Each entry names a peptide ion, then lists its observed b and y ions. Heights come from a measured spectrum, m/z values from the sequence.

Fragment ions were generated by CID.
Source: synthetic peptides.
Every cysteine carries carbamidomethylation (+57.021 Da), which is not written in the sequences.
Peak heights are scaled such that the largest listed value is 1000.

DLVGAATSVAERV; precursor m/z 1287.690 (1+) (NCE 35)
885.468 10 [b10]
903.489 20 [y9]
960.511 30 [y10]
1059.579 30 [y11]
1170.611 100 [b12]
1172.663 1000 [y12]

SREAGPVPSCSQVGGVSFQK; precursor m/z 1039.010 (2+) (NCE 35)
373.183 40 [b3]
422.240 60 [y3]
444.220 70 [b4]
501.242 50 [b5]
509.272 210 [y4]
598.294 70 [b6]
608.340 30 [y5]
628.788 10 [b12^2+]
642.306 10 [y12^2+]
665.362 90 [y6]
697.363 1000 [b7]
722.383 290 [y7]
735.344 40 [b15^2+]
740.367 20 [y14^2+]
788.893 10 [y15^2+]
794.416 40 [b8]
821.452 130 [y8]
828.394 20 [b17^2+]
881.448 70 [b9]
917.444 30 [y18^2+]
949.510 50 [y9]
965.957 70 [b19^2+]
995.494 50 [y19^2+]
1128.510 50 [b11]
1196.573 50 [y11]
1256.569 140 [b12]
1283.605 30 [y12]
1355.637 320 [b13]
1380.658 890 [y13]
1412.659 110 [b14]
1469.680 40 [b15]
1568.749 260 [b16]
1576.779 40 [y15]
1633.800 60 [y16]
1655.781 70 [b17]
1704.837 20 [y17]
1802.849 80 [b18]
1833.880 20 [y18]
1930.908 10 [b19]

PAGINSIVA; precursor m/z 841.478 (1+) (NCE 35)
339.203 180 [b4]
453.246 360 [b5]
503.282 20 [y5]
540.278 120 [b6]
616.366 10 [y6]
653.362 720 [b7]
673.388 20 [y7]
752.430 1000 [b8]

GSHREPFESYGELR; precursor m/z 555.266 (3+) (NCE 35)
175.119 31 [y1]
219.614 21 [b4^2+]
282.120 21 [b3]
284.135 31 [b5^2+]
288.203 531 [y2]
319.169 52 [y5^2+]
332.662 73 [b6^2+]
362.685 42 [y6^2+]
406.196 375 [b7^2+]
417.246 52 [y3]
427.206 21 [y7^2+]
438.221 73 [b4]
470.717 1000 [b8^2+]
474.267 698 [y4]
500.740 31 [y8^2+]
514.233 281 [b9^2+]
549.267 42 [y9^2+]
567.263 135 [b5]
595.765 167 [b10^2+]
613.788 10 [y10^2+]
624.276 125 [b11^2+]
637.330 375 [y5]
664.316 21 [b6]
688.797 667 [b12^2+]
691.839 240 [y11^2+]
724.362 688 [y6]
745.339 52 [b13^2+]
760.368 188 [y12^2+]
811.385 104 [b7]
853.405 271 [y7]
940.427 83 [b8]
1000.473 31 [y8]
1027.459 21 [b9]
1097.526 21 [y9]

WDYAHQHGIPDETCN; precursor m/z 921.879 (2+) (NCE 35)
293.091 20 [y2]
394.139 30 [y3]
523.182 10 [y4]
603.278 60 [b10^2+]
660.791 30 [b11^2+]
673.273 50 [b5]
725.313 40 [b12^2+]
735.261 860 [y6]
771.326 140 [y13^2+]
775.837 30 [b13^2+]
801.331 60 [b6]
828.839 10 [y14^2+]
848.345 40 [y7]
855.852 150 [b14^2+]
905.367 70 [y8]
938.390 80 [b7]
995.412 50 [b8]
1042.426 40 [y9]
1108.496 1000 [b9]
1170.484 10 [y10]
1205.549 20 [b10]
1307.543 30 [y11]
1320.576 100 [b11]
1378.580 10 [y12]
1449.618 70 [b12]
1550.666 20 [b13]

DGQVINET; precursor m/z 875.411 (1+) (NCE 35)
301.114 50 [b3]
400.183 120 [b4]
476.235 90 [y4]
513.267 260 [b5]
575.304 70 [y5]
627.310 120 [b6]
703.362 30 [y6]
756.352 1000 [b7]
760.384 30 [y7]

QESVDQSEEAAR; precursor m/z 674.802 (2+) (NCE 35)
246.156 70 [y2]
258.108 80 [b2]
317.193 130 [y3]
345.140 30 [b3]
444.209 30 [b4]
446.236 220 [y4]
453.202 20 [y8^2+]
502.736 40 [y9^2+]
546.252 120 [y10^2+]
559.236 100 [b5]
575.278 220 [y5]
610.773 20 [y11^2+]
662.310 470 [y6]
687.294 20 [b6]
774.326 20 [b7]
790.369 420 [y7]
903.369 20 [b8]
905.396 1000 [y8]
1004.464 80 [y9]
1032.412 20 [b9]
1091.496 330 [y10]
1103.449 20 [b10]
1174.486 20 [b11]
1220.539 10 [y11]

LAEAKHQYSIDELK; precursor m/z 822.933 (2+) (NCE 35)
260.197 57 [y2]
314.171 86 [b3]
385.208 571 [b4]
389.239 86 [y3]
498.256 57 [y8^2+]
504.266 86 [y4]
513.303 86 [b5]
566.785 114 [y9^2+]
617.350 86 [y5]
628.817 86 [b11^2+]
650.362 29 [b6]
666.351 343 [y11^2+]
693.338 143 [b12^2+]
704.383 171 [y6]
730.873 57 [y12^2+]
749.880 200 [b13^2+]
766.391 771 [y13^2+]
778.421 200 [b7]
867.446 229 [y7]
941.484 171 [b8]
995.504 171 [y8]
1028.516 57 [b9]
1132.563 1000 [y9]
1141.600 114 [b10]
1256.627 257 [b11]
1260.658 86 [y10]
1385.670 143 [b12]